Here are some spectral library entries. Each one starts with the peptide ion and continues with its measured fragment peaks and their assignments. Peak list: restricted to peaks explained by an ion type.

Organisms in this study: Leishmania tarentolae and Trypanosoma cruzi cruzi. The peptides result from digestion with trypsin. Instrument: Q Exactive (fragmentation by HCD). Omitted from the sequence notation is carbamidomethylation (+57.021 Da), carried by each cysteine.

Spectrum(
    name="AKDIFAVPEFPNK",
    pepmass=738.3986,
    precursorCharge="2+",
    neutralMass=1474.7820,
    mz_values=[1048.55, 901.48, 830.44, 745.43, 731.37, 575.32, 505.28, 447.22, 428.25, 400.26, 376.19, 374.17, 358.21, 341.18, 315.17, 297.15, 261.16, 244.13, 227.10, 212.10, 200.14, 147.11, 129.10, 120.08],
    intensity_values=[22, 17, 12, 11, 61, 6, 20, 10, 12, 7, 9, 8, 52, 7, 24, 8, 6, 6, 7, 9, 26, 7, 100, 13],
    ion=["y9", "y8", "y7", "b7", "y6", "b5", "y4", "int. DIFA", "b4", "a4", "int. DIF", "int. PEF", "y3", "y3-NH3", "b3", "b3-H2O", "y2", "y2-NH3", "int. PE", "int. PN", "b2", "y1", "y1-H2O", "Imm-F"]
)
ID confidence: high

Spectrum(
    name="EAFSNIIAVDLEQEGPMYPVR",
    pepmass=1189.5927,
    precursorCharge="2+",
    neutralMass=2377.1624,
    mz_values=[1829.95, 1716.87, 1603.78, 1532.74, 1433.67, 1318.65, 1205.56, 1076.52, 948.46, 846.43, 819.42, 775.40, 762.40, 758.38, 662.31, 645.29, 644.30, 634.32, 549.23, 534.31, 532.21, 531.22, 462.23, 371.24, 349.15, 348.16, 331.14, 330.14, 315.17, 202.08, 201.09, 175.12],
    intensity_values=[13, 80, 100, 54, 81, 32, 23, 25, 15, 11, 53, 12, 19, 8, 47, 30, 31, 10, 19, 19, 9, 19, 10, 63, 12, 10, 7, 14, 11, 11, 14, 19],
    ion=["y16", "y15", "y14", "y13", "y12", "y11", "y10", "y9", "y8", "b8", "y7", "b7", "y6", "b7-NH3", "b6", "b6-NH3", "b6-H2O", "a6", "b5", "y4", "b5-NH3", "b5-H2O", "int. FSNI", "y3", "int. FSN", "b3", "int. FSN-H2O", "b3-H2O", "int. SNI", "int. SN", "b2", "y1"]
)
ID confidence: high

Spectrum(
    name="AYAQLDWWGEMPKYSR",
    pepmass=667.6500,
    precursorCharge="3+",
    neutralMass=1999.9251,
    mz_values=[1339.62, 1153.55, 967.47, 910.44, 883.92, 781.41, 670.31, 650.36, 577.28, 428.21, 425.21, 306.15, 302.11, 274.12, 262.15, 235.11, 207.11, 200.10, 175.12, 159.09],
    intensity_values=[8, 22, 48, 9, 8, 18, 8, 31, 8, 8, 8, 10, 9, 8, 7, 51, 100, 29, 21, 42],
    ion=["y10", "y9", "y8", "y7", "y14(2+)", "y6", "y10(2+)", "y5", "y9(2+)", "int. AQLD", "y3", "b3", "int. DW", "int. DW-CO", "y2", "b2", "a2", "int. AQ", "y1", "Imm-W"]
)
ID confidence: high

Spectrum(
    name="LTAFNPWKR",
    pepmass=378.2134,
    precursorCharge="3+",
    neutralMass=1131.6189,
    mz_values=[847.46, 700.39, 683.37, 586.35, 569.33, 489.29, 303.21, 262.12, 234.12, 219.11, 215.14, 197.13, 191.12, 187.14, 175.12, 173.09, 145.10, 120.08, 87.06, 86.10],
    intensity_values=[8, 11, 3, 26, 2, 3, 3, 8, 2, 7, 4, 2, 13, 12, 11, 11, 21, 45, 5, 100],
    ion=["y6", "y5", "y5-NH3", "y4", "y4-NH3", "y3", "y2", "int. FN", "int. FN-CO", "int. AF", "b2", "b2-H2O", "int. AF-CO", "a2", "y1", "int. TA", "int. TA-CO", "Imm-F", "Imm-N", "Imm-L/I"]
)
ID confidence: high

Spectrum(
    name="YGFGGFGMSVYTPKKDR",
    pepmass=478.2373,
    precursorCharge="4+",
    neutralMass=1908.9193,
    mz_values=[907.50, 744.44, 686.30, 668.28, 658.30, 643.39, 547.30, 482.21, 445.25, 418.24, 372.72, 350.17, 319.14, 290.15, 265.12, 237.12, 226.15, 221.09, 205.10, 189.07, 187.11, 177.10, 175.12, 161.07, 159.11, 136.08],
    intensity_values=[30, 20, 6, 24, 8, 59, 25, 12, 6, 11, 6, 5, 7, 5, 6, 14, 5, 7, 9, 6, 20, 18, 36, 11, 56, 100],
    ion=["y7", "y6", "b7", "b7-H2O", "a7", "y5", "y9(2+)", "b5", "y7-H2O(2+)", "y3", "y6(2+)", "int. SVY", "int. GFGG", "y2", "int. YT", "int. YT-CO", "int. PK", "b2", "int. GF", "int. GM", "int. SV", "int. GF-CO", "y1", "int. GM-CO", "int. SV-CO", "Imm-Y"]
)
ID confidence: high